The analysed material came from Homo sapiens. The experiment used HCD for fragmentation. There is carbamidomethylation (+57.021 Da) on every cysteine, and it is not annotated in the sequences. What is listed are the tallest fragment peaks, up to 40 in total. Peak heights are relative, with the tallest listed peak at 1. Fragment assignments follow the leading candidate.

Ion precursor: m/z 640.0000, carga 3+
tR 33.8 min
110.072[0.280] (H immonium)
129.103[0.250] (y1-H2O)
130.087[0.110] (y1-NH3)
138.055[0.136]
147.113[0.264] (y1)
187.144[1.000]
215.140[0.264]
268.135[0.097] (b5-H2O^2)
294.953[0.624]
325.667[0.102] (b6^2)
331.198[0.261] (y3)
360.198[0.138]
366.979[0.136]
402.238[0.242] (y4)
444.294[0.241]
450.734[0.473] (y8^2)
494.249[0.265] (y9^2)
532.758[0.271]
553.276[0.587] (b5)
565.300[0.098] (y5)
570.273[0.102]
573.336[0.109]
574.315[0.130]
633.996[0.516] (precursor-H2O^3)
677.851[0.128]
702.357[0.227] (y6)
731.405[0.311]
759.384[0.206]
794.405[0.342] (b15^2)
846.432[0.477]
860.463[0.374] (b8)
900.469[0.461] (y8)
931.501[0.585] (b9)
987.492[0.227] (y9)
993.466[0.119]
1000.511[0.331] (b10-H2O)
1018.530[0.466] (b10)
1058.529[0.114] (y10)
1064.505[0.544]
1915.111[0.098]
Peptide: [-17.0265]-QSPTRPPLASPTHYAPSK (confidence 99%)
Molecular formula: C86H132N24O26
Monoisotopic mass: 1916.9745 Da
Bonds covered: 10 of 17
From protein: 5'-AMP-activated protein kinase subunit gamma-2 (PRKAG2, Q9UGJ0)
Location: 210-227
Protein's organism: Homo sapiens
Residues the ladder does not order: Q1-R5, P7-L8, P11-T12, P16-S17